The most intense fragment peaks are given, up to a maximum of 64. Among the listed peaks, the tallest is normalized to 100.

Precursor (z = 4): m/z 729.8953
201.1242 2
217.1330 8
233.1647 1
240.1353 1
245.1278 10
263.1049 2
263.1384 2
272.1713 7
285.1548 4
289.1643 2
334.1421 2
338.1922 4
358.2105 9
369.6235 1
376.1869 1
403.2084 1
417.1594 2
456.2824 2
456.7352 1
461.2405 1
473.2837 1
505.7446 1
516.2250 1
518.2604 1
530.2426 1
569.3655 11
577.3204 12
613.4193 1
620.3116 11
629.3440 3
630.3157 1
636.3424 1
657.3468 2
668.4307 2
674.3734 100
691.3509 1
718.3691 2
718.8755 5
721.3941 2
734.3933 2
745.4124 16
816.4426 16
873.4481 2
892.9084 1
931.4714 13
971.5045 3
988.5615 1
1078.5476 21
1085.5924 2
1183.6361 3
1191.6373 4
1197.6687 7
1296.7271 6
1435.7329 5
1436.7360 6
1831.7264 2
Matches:
- GQVTDEALVKDVLLPFLFDAAPPAHPR [0.90]
Elemental formula: C135H210N34O38; Calculated monoisotopic mass: 2915.5545 Da; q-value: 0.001; Source protein: Leukotriene A-4 hydrolase homolog (SMACR_09169, A0A8S9A0X3); Location: 883-909; Cleavage: one end was not made by the enzyme; Order not shown by the fragments: G1-V3, T4-L14, P15-F16, P23-H25, P26-R27
Assigned peaks:
201.1242 2 VT internal
217.1330 8 PF-CO internal
233.1647 1 ?
240.1353 1 AAP internal
245.1278 10 PF internal
263.1049 2 FD internal
263.1384 2 ?
272.1713 7 y2
285.1548 4 b3
289.1643 2 y5^2
334.1421 2 FDA internal
338.1922 4 ?
358.2105 9 LPF internal
369.6235 1 ?
376.1869 1 LFD internal
403.2084 1 PPAH internal
417.1594 2 TDEA internal
456.2824 2 LVKD internal
456.7352 1 ?
461.2405 1 ?
473.2837 1 ?
505.7446 1 ?
516.2250 1 ?
518.2604 1 ?
530.2426 1 ?
569.3655 11 ?
577.3204 12 y5
613.4193 1 ?
620.3116 11 PFLFD internal
629.3440 3 ?
630.3157 1 ?
636.3424 1 ?
657.3468 2 y6-NH3
668.4307 2 ?
674.3734 100 y6
691.3509 1 ?
718.3691 2 y13^2
718.8755 5 ?
721.3941 2 ?
734.3933 2 ?
745.4124 16 y7
816.4426 16 y8
873.4481 2 ?
892.9084 1 ?
931.4714 13 y9
971.5045 3 ?
988.5615 1 ?
1078.5476 21 y10
1085.5924 2 ?
1183.6361 3 ?
1191.6373 4 y11
1197.6687 7 ?
1296.7271 6 ?
1435.7329 5 y13
1436.7360 6 y13 iso1
1831.7264 2 ?

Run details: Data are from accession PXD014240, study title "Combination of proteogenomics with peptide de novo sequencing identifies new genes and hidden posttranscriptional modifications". This one is from Sordaria macrospora. Sample details: strain: R19027 (wild type); genotype: wild type; genome: PRJNA391581; material: mycelium; time: 7 days; medium: BMM liquid medium; method: trypsin digestion, pH 8. The proteins were cleaved with trypsin.